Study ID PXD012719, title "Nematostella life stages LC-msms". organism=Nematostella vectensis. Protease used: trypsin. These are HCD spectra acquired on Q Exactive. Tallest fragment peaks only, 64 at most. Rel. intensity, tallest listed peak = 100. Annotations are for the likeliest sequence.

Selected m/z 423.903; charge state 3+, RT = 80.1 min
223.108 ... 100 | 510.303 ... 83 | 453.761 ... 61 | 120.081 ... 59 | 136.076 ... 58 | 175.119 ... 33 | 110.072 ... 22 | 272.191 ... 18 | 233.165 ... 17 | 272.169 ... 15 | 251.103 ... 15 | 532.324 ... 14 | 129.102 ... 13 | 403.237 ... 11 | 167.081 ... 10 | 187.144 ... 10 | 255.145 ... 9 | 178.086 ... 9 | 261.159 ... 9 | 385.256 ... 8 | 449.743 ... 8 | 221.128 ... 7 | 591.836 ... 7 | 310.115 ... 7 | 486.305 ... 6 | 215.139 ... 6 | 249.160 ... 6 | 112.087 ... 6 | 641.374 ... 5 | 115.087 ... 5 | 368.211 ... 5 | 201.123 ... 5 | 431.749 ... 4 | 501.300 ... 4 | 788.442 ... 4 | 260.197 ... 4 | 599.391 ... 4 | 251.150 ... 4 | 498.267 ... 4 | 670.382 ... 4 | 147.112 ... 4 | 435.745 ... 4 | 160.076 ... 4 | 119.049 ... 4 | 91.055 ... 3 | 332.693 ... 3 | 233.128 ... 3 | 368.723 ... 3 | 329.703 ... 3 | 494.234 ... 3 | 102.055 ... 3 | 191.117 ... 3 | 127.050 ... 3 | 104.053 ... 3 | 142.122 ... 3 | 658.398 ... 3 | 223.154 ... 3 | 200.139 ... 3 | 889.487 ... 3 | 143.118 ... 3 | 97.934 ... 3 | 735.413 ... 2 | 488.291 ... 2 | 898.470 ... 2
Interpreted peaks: 175.12 y1 +R; 272.19 y4++ +IVR; 658.40 y5 +D; 329.70 y5++; 403.24 y6++ +F; 453.76 y7++ +T; 510.30 y8++ +I; 591.84 y9++ +Y; 251.10 b2 +SY; 641.37 y5-NH3; 788.44 y6-NH3; 889.49 y7-NH3; 501.30 y8-H2O++; 223.11 a2; 187.14 int. IT-CO; 215.14 int. IT; 112.09 imm. R-NH3; 120.08 imm. F; 136.08 imm. Y
Rank 1: SYITFDIVRR
Confidence: 99%
Next best: -
PTMs: none
Elemental formula: C58H92N16O16
Bonds covered: 7 of 9
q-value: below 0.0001
Neutral mass: 1268.687 Da